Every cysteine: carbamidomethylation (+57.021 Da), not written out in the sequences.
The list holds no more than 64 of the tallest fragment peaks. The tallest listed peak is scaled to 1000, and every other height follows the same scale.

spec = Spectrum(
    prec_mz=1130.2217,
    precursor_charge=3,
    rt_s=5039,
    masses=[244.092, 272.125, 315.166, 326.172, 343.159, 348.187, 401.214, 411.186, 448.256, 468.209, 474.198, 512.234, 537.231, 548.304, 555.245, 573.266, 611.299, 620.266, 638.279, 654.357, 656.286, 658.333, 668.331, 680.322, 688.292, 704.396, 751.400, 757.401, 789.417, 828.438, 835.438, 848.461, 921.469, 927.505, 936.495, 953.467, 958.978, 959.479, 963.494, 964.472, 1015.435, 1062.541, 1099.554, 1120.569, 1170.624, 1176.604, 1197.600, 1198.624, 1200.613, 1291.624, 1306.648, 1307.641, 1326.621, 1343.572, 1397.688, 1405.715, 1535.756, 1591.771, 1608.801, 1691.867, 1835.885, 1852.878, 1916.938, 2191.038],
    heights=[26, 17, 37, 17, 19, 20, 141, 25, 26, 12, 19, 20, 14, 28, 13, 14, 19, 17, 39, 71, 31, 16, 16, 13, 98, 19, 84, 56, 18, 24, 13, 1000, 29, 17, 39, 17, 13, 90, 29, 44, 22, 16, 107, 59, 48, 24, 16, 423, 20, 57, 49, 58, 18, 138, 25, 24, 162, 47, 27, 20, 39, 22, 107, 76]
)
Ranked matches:
1. GDVVAPLHFYVPPTDGSTPFN[+0.9840]NVDPPPGVPER: 0.85
2. GDVVAPLHFYVPPTDGSTPFNN[+0.9840]VDPPPGVPER: 0.05
Modifications: deamidation on N21
Molecular formula: C155H226N38O48
Theoretical neutral mass: 3387.6412 Da
Precursor mass error: +0.6 ppm
Intensity explained: 69%
Cleavages seen: 15 of 31
Protein match: 7alpha-cephem-methoxylase P8 chain (SMACR_02342, A0A8S8ZXA4)
Position in protein: 19-50
Observed mass: 3387.643 Da
Peak identities under the best match: 401.214 -> y3; 654.357 -> y6; 751.400 -> y7; 848.461 -> y8; 963.494 -> y9; 1062.541 -> y10; 1176.604 -> y11; 1291.624 -> y12; 1535.756 -> y14; 2191.038 -> y21; 272.125 -> b3; 789.417 -> b8; 936.495 -> b9; 1099.554 -> b10; 1198.624 -> b11; 1608.801 -> b15; 1835.885 -> b18-18; 1170.624 -> a11; 326.172 -> int. VPE; 343.159 -> int. GSTP; 411.186 -> int. PPTD; 448.256 -> int. PPPGV; 468.209 -> int. PPTDG; 474.198 -> int. PFN[+0.9840]N; 573.266 -> int. PFN[+0.9840]NV; 658.333 -> int. PLHFY; 688.292 -> int. PFN[+0.9840]NVD; 757.401 -> int. PLHFYV

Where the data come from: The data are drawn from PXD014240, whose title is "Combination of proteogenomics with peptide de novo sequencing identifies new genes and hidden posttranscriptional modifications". The sample under study is from Sordaria macrospora. Sample conditions: strain: R19027 (wild type); genotype: wild type; genome: PRJNA391581; material: mycelium; time: 7 days; medium: BMM liquid medium; method: trypsin digestion, pH 8. The protein sample was treated with trypsin for digestion.